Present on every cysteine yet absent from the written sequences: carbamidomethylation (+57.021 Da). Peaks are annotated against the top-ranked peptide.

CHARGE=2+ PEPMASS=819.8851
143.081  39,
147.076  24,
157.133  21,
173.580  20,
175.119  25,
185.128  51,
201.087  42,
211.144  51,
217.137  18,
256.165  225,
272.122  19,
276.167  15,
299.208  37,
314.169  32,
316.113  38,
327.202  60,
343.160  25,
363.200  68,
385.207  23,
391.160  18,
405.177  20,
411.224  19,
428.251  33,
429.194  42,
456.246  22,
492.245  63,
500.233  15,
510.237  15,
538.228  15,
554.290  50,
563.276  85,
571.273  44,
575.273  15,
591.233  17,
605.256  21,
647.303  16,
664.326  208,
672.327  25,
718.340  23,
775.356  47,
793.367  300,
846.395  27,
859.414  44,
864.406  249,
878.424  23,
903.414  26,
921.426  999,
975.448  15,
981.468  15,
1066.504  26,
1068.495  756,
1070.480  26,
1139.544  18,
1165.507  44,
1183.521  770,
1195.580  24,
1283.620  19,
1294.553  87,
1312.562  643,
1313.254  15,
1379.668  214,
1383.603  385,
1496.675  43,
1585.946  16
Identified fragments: 175.12 [y1 +R] | 276.17 [y2 +T] | 363.20 [y3 +S] | 492.25 [y4 +E] | 563.28 [y5 +A] | 664.33 [y6 +T] | 793.37 [y7 +E] | 864.41 [y8 +A] | 921.43 [y9 +G] | 1068.50 [y10 +F] | 1183.52 [y11 +D] | 1312.56 [y12 +E] | 1383.60 [y13 +A] | 1496.68 [y14 +L] | 143.08 [b2 +AA] | 256.17 [b3 +L] | 327.20 [b4 +A] | 456.25 [b5 +E] | 571.27 [b6 +D] | 718.34 [b7 +F] | 775.36 [b8 +G] | 846.40 [b9 +A] | 975.45 [b10 +E] | 647.30 [y6-NH3] | 903.41 [y9-H2O] | 1165.51 [y11-H2O] | 1294.55 [y12-H2O] | 299.21 [a4] | 428.25 [a5] | 157.13 [internal AL-CO] | 185.13 [internal AL] | 201.09 [internal AE] | 314.17 [internal LAE] | 316.11 [internal AED] | 385.21 [internal ALAE] | 391.16 [internal DFGA] | 405.18 [internal FGAE]
Top hit: AALAEDFGAETAESTR [99%]
Modifications: none | Elemental formula: C68H107N19O28 | Calculated monoisotopic mass: 1637.7533 Da | Precursor mass error: +1.4 ppm | Matched intensity: 87% | Bond coverage: 14 of 15 | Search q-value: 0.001 | Source protein: Triosephosphate isomerase (tpiA, A0A2I1I2R8) | Neutral mass: 1637.756 Da | Residues whose order the peaks leave open: none

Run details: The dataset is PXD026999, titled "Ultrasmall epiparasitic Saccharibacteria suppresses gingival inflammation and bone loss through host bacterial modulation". Sample from Schaalia odontolytica. Sample conditions: material: cell wall; medium: brain heart infusion (BHI) broth; time: 24 h growth; extract: mutanolysin-released cell wall proteins. Peptides were generated by digestion with trypsin. What were the spectra measured on? Orbitrap Fusion.